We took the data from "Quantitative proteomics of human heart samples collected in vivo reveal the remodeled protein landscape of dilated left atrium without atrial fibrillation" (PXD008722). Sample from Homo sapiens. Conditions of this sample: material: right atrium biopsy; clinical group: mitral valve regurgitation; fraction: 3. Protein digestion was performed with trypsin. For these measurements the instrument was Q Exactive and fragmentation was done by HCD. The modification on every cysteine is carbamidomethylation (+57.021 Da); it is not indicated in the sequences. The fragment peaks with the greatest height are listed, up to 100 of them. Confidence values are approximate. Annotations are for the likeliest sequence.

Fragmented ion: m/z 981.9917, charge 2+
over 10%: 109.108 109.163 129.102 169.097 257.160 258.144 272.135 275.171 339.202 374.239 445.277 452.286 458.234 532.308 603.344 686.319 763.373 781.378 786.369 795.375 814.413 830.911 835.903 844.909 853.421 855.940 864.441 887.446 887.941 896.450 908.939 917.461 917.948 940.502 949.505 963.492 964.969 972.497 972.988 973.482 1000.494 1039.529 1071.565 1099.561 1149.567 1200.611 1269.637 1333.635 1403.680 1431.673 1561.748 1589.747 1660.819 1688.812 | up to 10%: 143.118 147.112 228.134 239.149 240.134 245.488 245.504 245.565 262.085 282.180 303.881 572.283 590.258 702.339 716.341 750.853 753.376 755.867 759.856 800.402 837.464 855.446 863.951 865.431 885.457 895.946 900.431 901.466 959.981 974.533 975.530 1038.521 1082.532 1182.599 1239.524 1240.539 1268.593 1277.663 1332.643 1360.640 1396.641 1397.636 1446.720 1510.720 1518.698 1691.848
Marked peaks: 129.10 is y1-18 | 147.11 is y1 | 228.13 is VQ internal | 257.16 is y2-18 | 258.14 is y2-17 | 262.09 is TC internal | 272.14 is b2 | 275.17 is y2 | 374.24 is y3 | 445.28 is y4 | 458.23 is b4 | 532.31 is y5 | 603.34 is y6 | 686.32 is b6 | 716.34 is b12^2+ | 750.85 is b13-18^2+ | 753.38 is y13^2+ | 759.86 is b13^2+ | 763.37 is y7 | 786.37 is b14-18^2+ | 795.38 is b14^2+ | 814.41 is b7 | 835.90 is b15-18^2+ | 844.91 is b15^2+ | 900.43 is b16-17^2+ | 908.94 is b16^2+ | 963.49 is y9 | 972.50 is a8 | 972.99 is precursor-18^2+ | 973.48 is precursor-17^2+ | 1000.49 is b8 | 1071.57 is a9 | 1082.53 is b9-17 | 1099.56 is b9 | 1149.57 is y10 | 1182.60 is b10-18 | 1200.61 is b10 | 1277.66 is y11 | 1332.64 is a11 | 1333.64 is a11 iso1 | 1360.64 is b11 | 1403.68 is a12 | 1431.67 is b12 | 1518.70 is b13 | 1561.75 is a14 | 1589.75 is b14 | 1660.82 is a15 | 1688.81 is b15 | 1691.85 is y15
Peptide call: RDSVNNKWVTCASAVQK (prob. 99%)
Chemical formula: C82H135N27O27S | Precursor error: -2.7 ppm | Bond coverage: 13 of 16 | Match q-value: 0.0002 | Organism: Homo sapiens | Order taken from the database: R1-D2, S3-V4